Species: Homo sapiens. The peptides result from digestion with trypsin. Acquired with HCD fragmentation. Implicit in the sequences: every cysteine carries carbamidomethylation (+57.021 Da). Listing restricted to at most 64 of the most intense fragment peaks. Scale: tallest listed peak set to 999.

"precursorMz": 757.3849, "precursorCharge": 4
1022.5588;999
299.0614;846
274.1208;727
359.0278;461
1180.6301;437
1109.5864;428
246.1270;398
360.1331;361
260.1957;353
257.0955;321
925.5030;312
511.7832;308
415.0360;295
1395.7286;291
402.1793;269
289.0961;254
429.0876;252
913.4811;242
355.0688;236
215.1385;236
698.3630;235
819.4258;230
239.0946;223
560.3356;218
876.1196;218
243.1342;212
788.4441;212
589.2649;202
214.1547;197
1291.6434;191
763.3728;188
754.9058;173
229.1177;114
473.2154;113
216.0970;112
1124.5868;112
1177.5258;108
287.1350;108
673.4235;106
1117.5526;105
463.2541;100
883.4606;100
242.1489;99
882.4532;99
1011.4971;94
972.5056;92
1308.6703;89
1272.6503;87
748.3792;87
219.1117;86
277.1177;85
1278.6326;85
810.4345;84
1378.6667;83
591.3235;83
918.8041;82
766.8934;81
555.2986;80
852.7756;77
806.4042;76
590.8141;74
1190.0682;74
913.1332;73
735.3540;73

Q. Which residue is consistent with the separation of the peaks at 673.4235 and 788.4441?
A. The interval measures 115.0206 and matches aspartate (D), residue mass 115.0269.

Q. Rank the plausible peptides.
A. LCQAFENGKELVELSQASPHDISNVLK
Estimated probability: 99%

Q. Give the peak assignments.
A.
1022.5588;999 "y9"
299.0614;846 "?"
274.1208;727 "b2"
359.0278;461 "?"
1180.6301;437 "y11"
1109.5864;428 "y10"
246.1270;398 "a2"
360.1331;361 "int(CQA)"
260.1957;353 "y2"
257.0955;321 "?"
925.5030;312 "y8"
511.7832;308 "y9 2+"
415.0360;295 "?"
1395.7286;291 "y13"
402.1793;269 "b3"
289.0961;254 "int(CQ)"
429.0876;252 "?"
913.4811;242 "?"
355.0688;236 "?"
215.1385;236 "int(EL-CO)"
698.3630;235 "y13 2+"
819.4258;230 "y15 2+"
239.0946;223 "?"
560.3356;218 "y5"
876.1196;218 "?"
243.1342;212 "int(EL)"
788.4441;212 "y7"
589.2649;202 "b10 2+"
214.1547;197 "?"
1291.6434;191 "y12-NH3"
763.3728;188 "?"
754.9058;173 "y14 2+"
229.1177;114 "int(VE)"
473.2154;113 "b4"
216.0970;112 "int(SQ)"
1124.5868;112 "?"
1177.5258;108 "b10"
287.1350;108 "int(SQA)"
673.4235;106 "y6"
1117.5526;105 "?"
463.2541;100 "y8 2+"
883.4606;100 "?"
242.1489;99 "?"
882.4532;99 "?"
1011.4971;94 "?"
972.5056;92 "?"
1308.6703;89 "y12"
1272.6503;87 "?"
748.3792;87 "?"
219.1117;86 "int(AF)"
277.1177;85 "int(FE)"
1278.6326;85 "?"
810.4345;84 "?"
1378.6667;83 "?"
591.3235;83 "?"
918.8041;82 "?"
766.8934;81 "?"
555.2986;80 "y10 2+"
852.7756;77 "?"
806.4042;76 "?"
590.8141;74 "y11 2+"
1190.0682;74 "?"
913.1332;73 "?"
735.3540;73 "?"

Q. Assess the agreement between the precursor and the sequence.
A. Compared with the calculated m/z (757.3867), the error amounts to -2.4 ppm.

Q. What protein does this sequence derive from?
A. Rho GTPase-activating protein 45 (ARHGAP45, Q92619), residues 808 to 834.

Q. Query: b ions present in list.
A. b2, b3, b4 and b10.